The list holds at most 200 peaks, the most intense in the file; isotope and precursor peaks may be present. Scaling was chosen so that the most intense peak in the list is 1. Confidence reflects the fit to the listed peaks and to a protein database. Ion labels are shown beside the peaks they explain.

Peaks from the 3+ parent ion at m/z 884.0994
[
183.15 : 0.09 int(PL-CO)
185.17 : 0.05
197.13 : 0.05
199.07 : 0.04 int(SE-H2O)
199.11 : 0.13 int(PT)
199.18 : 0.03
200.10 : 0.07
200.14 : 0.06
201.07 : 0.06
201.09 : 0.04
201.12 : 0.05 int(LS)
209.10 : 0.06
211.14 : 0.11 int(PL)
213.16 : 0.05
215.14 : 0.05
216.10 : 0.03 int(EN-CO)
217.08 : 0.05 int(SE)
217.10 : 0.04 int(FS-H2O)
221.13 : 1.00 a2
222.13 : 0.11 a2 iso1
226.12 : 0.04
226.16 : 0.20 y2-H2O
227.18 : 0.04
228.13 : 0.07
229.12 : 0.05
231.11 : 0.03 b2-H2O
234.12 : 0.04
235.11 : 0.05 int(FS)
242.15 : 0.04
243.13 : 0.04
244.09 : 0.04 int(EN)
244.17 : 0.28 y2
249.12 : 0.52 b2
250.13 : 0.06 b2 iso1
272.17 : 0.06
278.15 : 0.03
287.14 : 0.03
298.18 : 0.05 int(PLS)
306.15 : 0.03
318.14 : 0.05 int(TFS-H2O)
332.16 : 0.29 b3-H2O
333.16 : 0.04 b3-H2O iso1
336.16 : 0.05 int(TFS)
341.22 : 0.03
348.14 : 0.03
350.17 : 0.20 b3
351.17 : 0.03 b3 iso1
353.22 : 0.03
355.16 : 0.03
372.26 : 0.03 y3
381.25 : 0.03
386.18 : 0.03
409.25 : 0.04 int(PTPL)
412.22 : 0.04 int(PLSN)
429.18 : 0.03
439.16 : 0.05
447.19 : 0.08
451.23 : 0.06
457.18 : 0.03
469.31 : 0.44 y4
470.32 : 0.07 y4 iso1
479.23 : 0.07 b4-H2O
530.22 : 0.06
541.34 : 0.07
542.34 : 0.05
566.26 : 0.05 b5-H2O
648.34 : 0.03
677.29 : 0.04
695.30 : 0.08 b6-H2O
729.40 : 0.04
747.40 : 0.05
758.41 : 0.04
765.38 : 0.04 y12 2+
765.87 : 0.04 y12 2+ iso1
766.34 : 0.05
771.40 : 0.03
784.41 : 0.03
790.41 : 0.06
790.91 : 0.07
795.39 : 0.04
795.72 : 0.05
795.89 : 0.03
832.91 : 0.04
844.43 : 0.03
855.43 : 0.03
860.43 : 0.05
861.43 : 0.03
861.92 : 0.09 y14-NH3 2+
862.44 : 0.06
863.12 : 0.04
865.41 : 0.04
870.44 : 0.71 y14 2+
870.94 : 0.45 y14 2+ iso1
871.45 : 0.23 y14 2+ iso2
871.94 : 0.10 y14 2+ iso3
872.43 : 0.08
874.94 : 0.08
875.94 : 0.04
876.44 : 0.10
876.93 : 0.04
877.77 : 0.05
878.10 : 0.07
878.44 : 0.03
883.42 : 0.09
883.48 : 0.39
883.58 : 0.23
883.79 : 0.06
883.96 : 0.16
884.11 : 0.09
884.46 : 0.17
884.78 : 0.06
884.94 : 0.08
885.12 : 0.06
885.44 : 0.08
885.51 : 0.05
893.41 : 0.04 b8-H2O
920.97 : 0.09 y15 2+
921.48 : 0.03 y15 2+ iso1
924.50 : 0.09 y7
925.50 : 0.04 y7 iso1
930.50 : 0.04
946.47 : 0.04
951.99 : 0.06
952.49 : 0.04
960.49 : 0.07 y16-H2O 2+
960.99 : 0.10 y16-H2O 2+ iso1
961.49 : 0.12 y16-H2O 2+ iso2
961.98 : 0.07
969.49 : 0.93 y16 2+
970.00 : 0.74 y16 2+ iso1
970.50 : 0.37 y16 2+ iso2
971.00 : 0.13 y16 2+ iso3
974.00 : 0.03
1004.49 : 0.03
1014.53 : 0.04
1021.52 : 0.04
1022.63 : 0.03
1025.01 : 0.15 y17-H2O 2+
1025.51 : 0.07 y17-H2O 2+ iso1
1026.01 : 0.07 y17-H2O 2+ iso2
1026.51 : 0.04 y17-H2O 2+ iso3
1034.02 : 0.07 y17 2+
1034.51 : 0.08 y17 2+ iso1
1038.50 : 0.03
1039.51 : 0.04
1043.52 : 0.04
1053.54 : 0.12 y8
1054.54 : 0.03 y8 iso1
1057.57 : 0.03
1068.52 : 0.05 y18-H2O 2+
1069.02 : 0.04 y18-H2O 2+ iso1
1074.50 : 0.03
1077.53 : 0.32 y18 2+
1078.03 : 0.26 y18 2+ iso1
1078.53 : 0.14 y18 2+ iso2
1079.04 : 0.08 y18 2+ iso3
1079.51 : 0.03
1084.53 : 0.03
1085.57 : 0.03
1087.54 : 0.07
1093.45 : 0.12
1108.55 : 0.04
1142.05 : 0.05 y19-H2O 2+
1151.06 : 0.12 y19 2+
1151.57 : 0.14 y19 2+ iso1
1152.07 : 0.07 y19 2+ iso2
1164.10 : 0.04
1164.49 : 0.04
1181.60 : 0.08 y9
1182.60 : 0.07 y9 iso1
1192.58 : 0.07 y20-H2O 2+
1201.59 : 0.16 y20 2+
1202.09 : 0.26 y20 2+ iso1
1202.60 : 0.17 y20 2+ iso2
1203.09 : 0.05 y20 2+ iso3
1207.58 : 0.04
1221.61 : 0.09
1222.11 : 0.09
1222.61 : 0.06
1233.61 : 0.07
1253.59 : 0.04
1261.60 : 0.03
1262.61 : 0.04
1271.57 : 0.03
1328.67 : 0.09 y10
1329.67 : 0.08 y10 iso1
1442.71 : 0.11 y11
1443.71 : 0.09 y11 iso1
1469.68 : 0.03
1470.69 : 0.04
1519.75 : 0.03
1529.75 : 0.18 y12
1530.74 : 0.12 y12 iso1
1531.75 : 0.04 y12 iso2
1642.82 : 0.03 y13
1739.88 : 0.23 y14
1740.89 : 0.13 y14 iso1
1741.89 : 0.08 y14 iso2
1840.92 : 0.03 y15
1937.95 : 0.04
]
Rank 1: TFTFSEPTPLSNFQENC(nem)IPKPK
Match probability: 0.99
Mods: N-ethylmaleimide on C17
Elemental formula: C121H180N28O37S
Monoisotopic mass: 2649.2785 Da
Cleavages seen: 17 of 21
From protein: Nuclear pore complex protein Nup153 (Nup153, Q9VXE6)
Species: Drosophila melanogaster
Measured neutral mass: 2649.276 Da

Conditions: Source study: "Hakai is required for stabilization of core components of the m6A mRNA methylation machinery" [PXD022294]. The sample under study is from Drosophila melanogaster. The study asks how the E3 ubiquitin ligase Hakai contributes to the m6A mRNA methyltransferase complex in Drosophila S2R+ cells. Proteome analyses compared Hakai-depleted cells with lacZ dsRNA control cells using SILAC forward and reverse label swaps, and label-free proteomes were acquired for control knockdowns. Conditions of this sample: strain: S2R+; material: cells; genotype: control knockdown (lacZ dsRNA). The protein sample was treated with trypsin for digestion. Spectra were acquired by HCD fragmentation; the instrument was Q Exactive Plus.